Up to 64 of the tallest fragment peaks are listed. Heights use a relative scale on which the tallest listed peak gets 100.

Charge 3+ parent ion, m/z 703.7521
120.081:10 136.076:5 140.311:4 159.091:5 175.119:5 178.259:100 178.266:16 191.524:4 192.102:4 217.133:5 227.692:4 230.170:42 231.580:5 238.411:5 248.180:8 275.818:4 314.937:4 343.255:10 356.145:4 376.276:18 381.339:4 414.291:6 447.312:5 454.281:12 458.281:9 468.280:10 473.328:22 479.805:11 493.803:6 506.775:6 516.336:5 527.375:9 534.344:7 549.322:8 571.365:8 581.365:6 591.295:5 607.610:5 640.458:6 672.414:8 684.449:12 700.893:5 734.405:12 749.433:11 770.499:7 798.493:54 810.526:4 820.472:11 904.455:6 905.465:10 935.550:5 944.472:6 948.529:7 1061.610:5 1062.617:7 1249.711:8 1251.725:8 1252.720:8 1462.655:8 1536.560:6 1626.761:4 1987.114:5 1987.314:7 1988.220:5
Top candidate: (tmt)-IDLLNHLIQASQSK(tmt)A 0.99
Modified residues: a TMT 6/10/11-plex tag on the N-terminus and a TMT 6/10/11-plex tag on K14
Molecular formula: C88[13C]8H163N23[15N]2O27
Matched intensity: 34%
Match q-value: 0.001
Measured neutral mass: 2108.234 Da
Residues the ladder does not order: S11-Q12, K14-A15
Fragment matches:
- y2, 447.312
- y3, 534.344
- y5, 749.433
- y6, 820.472
- y7, 948.529
- y8, 1061.610
- b1, 343.255
- b2, 458.281
- b3, 571.365
- b4, 684.449
- b5, 798.493
- b6, 935.550
- b6^2+, 468.280
- b8^2+, 581.365
- y3-H2O, 516.336
- a5, 770.499
- cleaved tag, 230.170

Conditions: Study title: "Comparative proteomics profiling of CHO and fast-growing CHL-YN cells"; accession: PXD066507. The analysed material came from Cricetulus griseus. Experimental condition: tmt channels: CHO-K1-IgG cells, CHL-YN-IgG cells, lung tissue (triplicates); fraction: 23. The sample was digested using trypsin. Data were collected with HCD fragmentation on Orbitrap Fusion Lumos.